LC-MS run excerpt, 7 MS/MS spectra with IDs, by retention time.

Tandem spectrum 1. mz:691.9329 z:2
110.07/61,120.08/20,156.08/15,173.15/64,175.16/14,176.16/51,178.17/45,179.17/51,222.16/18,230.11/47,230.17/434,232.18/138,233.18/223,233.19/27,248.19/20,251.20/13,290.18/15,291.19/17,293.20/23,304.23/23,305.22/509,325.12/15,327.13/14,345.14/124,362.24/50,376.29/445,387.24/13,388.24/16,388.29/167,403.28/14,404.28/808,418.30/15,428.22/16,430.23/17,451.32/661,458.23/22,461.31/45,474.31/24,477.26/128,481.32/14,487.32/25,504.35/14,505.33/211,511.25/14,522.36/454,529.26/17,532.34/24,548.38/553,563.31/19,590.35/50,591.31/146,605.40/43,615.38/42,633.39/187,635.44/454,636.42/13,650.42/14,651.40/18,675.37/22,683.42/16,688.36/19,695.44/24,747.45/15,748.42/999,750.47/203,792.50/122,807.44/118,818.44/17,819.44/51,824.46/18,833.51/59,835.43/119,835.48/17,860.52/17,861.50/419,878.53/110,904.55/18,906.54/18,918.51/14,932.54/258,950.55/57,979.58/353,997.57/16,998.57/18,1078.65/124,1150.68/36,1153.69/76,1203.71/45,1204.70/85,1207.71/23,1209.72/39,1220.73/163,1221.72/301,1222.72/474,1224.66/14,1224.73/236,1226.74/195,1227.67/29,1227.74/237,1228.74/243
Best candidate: (tmtpro)-VTQDLAK(tmtpro)
Estimated confidence: 99%
Assigned peaks: int(TQ) at 230.11 | whole tag at 305.22 | int(TQD-H2O) at 327.13 | int(TQD) at 345.14 | a1 at 376.29 | b1 at 404.28 | int(QDLA) at 428.22 | y1 at 451.32 | int(TQDL) at 458.23 | b2-H2O at 487.32 | y2-H2O at 504.35 | b2 at 505.33 | y2 at 522.36 | a3 at 605.40 | b3-H2O at 615.38 | b3 at 633.39 | y3 at 635.44 | parent-NH3++ at 683.42 | b4 at 748.42 | y4 at 750.47 | a5 at 833.51 | y5-H2O at 860.52 | b5 at 861.50 | y5 at 878.53 | a6 at 904.55 | b6 at 932.54 | y6 at 979.58
Looks chimeric with: (tmtpro)-GDNPFPK(tmtpro), 2+, precursor 691.90. Ions: b2 at 477.26 | y2 at 548.38 | b3 at 591.31 | b4 at 688.36 | y3 at 695.44 | y4 at 792.50 | b5 at 835.43 | y5 at 906.54

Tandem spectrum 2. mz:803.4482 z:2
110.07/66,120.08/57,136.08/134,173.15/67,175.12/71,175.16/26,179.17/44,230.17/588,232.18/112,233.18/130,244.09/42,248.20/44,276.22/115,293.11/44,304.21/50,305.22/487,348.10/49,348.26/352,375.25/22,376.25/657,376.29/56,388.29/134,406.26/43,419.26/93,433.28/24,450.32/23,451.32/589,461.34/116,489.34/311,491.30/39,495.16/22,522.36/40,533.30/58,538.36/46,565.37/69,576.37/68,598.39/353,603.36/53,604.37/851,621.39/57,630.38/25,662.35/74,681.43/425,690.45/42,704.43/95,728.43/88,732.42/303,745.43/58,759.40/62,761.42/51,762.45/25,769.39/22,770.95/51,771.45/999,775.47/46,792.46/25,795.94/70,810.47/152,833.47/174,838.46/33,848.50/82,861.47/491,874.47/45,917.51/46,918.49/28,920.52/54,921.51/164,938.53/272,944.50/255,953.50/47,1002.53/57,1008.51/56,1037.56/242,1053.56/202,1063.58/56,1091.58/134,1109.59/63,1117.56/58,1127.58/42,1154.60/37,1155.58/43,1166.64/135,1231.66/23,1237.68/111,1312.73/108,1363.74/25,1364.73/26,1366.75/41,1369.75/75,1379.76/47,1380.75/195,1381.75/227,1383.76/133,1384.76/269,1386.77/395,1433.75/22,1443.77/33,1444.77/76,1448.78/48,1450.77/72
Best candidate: (tmtpro)-AIDQEM(ox)FK(tmtpro)
Estimated confidence: 99%
Assigned peaks: F immonium at 120.08 | whole tag at 305.22 | a1 at 348.26 | b1 at 376.25 | y1 at 451.32 | a2 at 461.34 | b2 at 489.34 | a3 at 576.37 | y2 at 598.39 | b3 at 604.37 | y3-CH4SO at 681.43 | a4 at 704.43 | b4 at 732.42 | y3 at 745.43 | parent-CH4SO++ at 771.45 | y4-CH4SO at 810.47 | a5 at 833.47 | b5 at 861.47 | y4 at 874.47 | y5-CH4SO at 938.53 | b6-CH4SO at 944.50 | y5 at 1002.53 | b6 at 1008.51 | y6-CH4SO at 1053.56 | b7-CH4SO at 1091.58 | y6 at 1117.56 | a7 at 1127.58 | b7 at 1155.58 | y7-CH4SO at 1166.64

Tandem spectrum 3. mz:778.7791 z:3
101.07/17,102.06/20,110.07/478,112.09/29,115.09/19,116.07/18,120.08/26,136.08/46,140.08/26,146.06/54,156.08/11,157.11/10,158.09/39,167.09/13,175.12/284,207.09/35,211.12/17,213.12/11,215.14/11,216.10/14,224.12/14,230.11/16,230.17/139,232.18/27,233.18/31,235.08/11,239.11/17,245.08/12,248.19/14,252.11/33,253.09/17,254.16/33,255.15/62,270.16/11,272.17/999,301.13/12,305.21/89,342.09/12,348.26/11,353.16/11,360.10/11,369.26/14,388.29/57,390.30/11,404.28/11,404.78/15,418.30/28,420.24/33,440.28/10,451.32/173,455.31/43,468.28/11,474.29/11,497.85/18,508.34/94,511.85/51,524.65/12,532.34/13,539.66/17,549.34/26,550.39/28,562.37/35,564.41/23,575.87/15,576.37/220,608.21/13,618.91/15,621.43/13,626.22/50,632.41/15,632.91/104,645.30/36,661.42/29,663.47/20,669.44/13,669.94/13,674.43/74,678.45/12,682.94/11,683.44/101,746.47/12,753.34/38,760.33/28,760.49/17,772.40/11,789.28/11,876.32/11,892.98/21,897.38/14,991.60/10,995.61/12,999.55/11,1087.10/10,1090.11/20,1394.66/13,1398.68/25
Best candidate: (tmtpro)-DSMDAGTK(tmtpro)ELQVK(tmtpro)
Estimated confidence: 90%
Assigned peaks: Q immonium at 101.07 | E immonium at 102.06 | whole tag at 305.21 | b1 at 420.24 | y1 at 451.32 | y2 at 550.39 | y3-NH3 at 661.42 | y3 at 678.45 | b4 at 753.34 | b9++ at 772.40 | b11++ at 892.98

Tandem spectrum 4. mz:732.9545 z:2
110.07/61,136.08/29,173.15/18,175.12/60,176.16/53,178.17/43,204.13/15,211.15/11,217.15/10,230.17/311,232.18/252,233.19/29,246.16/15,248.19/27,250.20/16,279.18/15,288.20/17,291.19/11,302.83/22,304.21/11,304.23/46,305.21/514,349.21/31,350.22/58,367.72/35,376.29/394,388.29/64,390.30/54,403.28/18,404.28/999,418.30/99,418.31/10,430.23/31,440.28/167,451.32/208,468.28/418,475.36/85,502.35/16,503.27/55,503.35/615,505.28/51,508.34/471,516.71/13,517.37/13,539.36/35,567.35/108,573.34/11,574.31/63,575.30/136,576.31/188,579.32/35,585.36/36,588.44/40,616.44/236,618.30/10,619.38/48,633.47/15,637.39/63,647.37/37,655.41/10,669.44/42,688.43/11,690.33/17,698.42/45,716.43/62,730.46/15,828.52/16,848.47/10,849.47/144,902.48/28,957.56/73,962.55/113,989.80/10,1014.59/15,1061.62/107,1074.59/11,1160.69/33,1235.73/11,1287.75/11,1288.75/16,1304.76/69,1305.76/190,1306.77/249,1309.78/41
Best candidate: (tmtpro)-VVLDPEGK(tmtpro)
Estimated confidence: 99%
Assigned peaks: whole tag at 305.21 | y4++ at 367.72 | a1 at 376.29 | b1 at 404.28 | y1 at 451.32 | a2 at 475.36 | b2 at 503.35 | y2 at 508.34 | a3 at 588.44 | b3 at 616.44 | y3-H2O at 619.38 | y3 at 637.39 | y4-H2O at 716.43 | b5 at 828.52 | y5 at 849.47 | b6 at 957.56 | y6 at 962.55 | b7 at 1014.59 | y7 at 1061.62

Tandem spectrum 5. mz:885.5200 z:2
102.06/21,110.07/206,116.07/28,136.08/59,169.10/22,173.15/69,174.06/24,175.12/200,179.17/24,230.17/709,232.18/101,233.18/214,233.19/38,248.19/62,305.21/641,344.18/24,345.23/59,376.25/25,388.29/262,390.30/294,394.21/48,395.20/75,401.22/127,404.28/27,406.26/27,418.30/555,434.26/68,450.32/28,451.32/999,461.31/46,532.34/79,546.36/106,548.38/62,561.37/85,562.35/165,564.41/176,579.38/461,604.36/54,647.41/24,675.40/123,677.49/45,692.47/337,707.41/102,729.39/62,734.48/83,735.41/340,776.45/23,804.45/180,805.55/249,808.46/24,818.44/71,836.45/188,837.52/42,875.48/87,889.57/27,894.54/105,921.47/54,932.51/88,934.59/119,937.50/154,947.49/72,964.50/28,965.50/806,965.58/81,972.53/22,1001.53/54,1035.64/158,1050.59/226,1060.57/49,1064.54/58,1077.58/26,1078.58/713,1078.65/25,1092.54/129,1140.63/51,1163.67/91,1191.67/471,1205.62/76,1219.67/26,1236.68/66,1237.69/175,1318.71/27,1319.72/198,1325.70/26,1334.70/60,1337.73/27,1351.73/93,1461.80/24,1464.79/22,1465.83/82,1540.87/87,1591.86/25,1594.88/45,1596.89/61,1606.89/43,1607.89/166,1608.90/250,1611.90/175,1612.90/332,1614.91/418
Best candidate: (ac)-MEK(tmtpro)TELIQK(tmtpro)
Estimated confidence: 90%
Assigned peaks: E immonium at 102.06 | b1 at 174.06 | whole tag at 305.21 | int(TEL) at 344.18 | y1 at 451.32 | y2-H2O at 561.37 | y2-NH3 at 562.35 | y2 at 579.38 | y3 at 692.47 | a3 at 707.41 | y7++ at 734.48 | b3 at 735.41 | y4 at 805.55 | a4 at 808.46 | b4-H2O at 818.44 | b4 at 836.45 | y5 at 934.59 | a5 at 937.50 | b5-H2O at 947.49 | b5 at 965.50 | y6 at 1035.64 | a6 at 1050.59 | b6-H2O at 1060.57 | b6 at 1078.58 | a7 at 1163.67 | b7 at 1191.67 | b8 at 1319.72

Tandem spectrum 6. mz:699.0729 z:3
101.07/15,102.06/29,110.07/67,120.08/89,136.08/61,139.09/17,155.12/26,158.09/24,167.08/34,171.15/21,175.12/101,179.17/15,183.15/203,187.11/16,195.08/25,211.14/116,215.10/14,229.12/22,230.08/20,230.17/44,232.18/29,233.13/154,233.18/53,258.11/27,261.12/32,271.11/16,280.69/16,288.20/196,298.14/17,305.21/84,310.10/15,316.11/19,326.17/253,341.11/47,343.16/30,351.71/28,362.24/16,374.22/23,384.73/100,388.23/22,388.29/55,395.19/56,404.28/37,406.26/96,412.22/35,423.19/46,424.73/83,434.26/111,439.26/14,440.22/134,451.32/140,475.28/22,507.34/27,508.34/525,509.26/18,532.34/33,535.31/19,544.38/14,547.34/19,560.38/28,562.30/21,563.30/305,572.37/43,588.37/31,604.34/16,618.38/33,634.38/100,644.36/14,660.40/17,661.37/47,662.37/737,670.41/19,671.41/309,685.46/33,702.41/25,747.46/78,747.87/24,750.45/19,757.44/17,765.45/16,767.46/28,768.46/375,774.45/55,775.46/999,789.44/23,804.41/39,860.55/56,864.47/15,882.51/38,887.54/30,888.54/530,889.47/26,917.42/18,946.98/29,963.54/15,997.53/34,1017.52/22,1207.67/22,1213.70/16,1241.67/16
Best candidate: (tmtpro)-EEVLLPLDNPYGK(tmtpro)
Estimated confidence: 99%
Assigned peaks: E immonium at 102.06 | Y immonium at 136.08 | int(LP-CO) at 183.15 | int(LP) at 211.14 | int(EV) at 229.12 | int(DN) at 230.08 | int(PY-CO) at 233.13 | int(PY) at 261.12 | whole tag at 305.21 | int(PLD) at 326.17 | int(LDN) at 343.16 | y4++ at 384.73 | a1 at 406.26 | b1 at 434.26 | int(LPLD) at 439.26 | int(PLDN) at 440.22 | y1 at 451.32 | y2 at 508.34 | a2 at 535.31 | b2 at 563.30 | y8++ at 604.34 | a3 at 634.38 | b3-H2O at 644.36 | b3 at 662.37 | y3 at 671.41 | a4 at 747.46 | y4-H2O at 750.45 | b4-H2O at 757.44 | y4 at 768.46 | b4 at 775.46 | a5 at 860.55 | y5 at 882.51 | b5 at 888.54 | y6 at 997.53 | y8 at 1207.67 | b8 at 1213.70

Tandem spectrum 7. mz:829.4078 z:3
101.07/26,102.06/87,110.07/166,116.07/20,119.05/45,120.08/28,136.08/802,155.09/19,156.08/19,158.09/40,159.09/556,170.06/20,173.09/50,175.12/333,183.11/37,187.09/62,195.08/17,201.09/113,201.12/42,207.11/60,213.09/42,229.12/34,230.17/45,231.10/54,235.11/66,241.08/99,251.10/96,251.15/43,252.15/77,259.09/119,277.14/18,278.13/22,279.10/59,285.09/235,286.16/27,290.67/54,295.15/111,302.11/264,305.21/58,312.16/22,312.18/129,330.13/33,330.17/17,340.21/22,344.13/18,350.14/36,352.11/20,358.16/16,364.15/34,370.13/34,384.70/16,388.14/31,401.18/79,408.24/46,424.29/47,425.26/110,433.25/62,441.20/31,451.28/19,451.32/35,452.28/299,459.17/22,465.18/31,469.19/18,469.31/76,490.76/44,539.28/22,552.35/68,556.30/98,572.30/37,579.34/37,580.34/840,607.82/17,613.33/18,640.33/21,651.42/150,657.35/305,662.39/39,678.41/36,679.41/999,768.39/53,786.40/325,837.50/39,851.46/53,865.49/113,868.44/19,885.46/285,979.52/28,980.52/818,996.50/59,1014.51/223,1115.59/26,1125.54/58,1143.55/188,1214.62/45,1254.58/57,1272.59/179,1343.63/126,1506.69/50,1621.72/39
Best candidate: (tmtpro)-FQVWDYAEEEVETMLHR
Estimated confidence: 99%
Assigned peaks: Q immonium at 101.07 | E immonium at 102.06 | H immonium at 110.07 | F immonium at 120.08 | Y immonium at 136.08 | y1-NH3 at 158.09 | W immonium at 159.09 | int(AE-CO) at 173.09 | y1 at 175.12 | int(AE) at 201.09 | int(EV-CO) at 201.12 | int(YA-CO) at 207.11 | int(ET-H2O) at 213.09 | int(EV) at 229.12 | int(ET) at 231.10 | int(YA) at 235.11 | int(EE-H2O) at 241.08 | int(DY-CO) at 251.10 | int(LH) at 251.15 | int(EE) at 259.09 | int(DY) at 279.10 | int(VW) at 286.16 | y2-NH3 at 295.15 | int(WD) at 302.11 | whole tag at 305.21 | int(VET-H2O) at 312.16 | y2 at 312.18 | int(AEE) at 330.13 | int(VET) at 330.17 | int(DYA) at 350.14 | int(EEV) at 358.16 | int(YAE) at 364.15 | int(EEE-H2O) at 370.13 | y6-H2O++ at 384.70 | int(EEE) at 388.14 | int(VWD) at 401.18 | y3-NH3 at 408.24 | a1 at 424.29 | y3 at 425.26 | b1 at 452.28 | int(AEEE) at 459.17 | int(WDY) at 465.18 | y4-NH3 at 539.28 | a2 at 552.35 | y4 at 556.30 | b2 at 580.34 | y5-NH3 at 640.33 | a3 at 651.42 | y5 at 657.35 | b3-NH3 at 662.39 | b3 at 679.41 | y6-H2O at 768.39 | y6 at 786.40 | a4 at 837.50 | b4 at 865.49 | y7-NH3 at 868.44 | y7 at 885.46 | b5 at 980.52 | y8-H2O at 996.50 | y8 at 1014.51 | y9-H2O at 1125.54 | y9 at 1143.55 | b7 at 1214.62 | y10-H2O at 1254.58 | y10 at 1272.59 | y11 at 1343.63 | y12 at 1506.69 | y13 at 1621.72

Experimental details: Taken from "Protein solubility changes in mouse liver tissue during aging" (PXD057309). Origin (species): Mus musculus. The study examines how protein solubility changes in mouse liver with age, profiling soluble and insoluble (insolubilome) protein fractions. Liver tissue fractions from mice of different ages were TMT 18-plex labelled, pooled and fractionated, so each run holds all conditions. Experimental condition: run type: fraction series; material: liver; fraction: 40. Protease for the digest: trypsin. Fragmentation was carried out by HCD, with Orbitrap Exploris 480 as the instrument.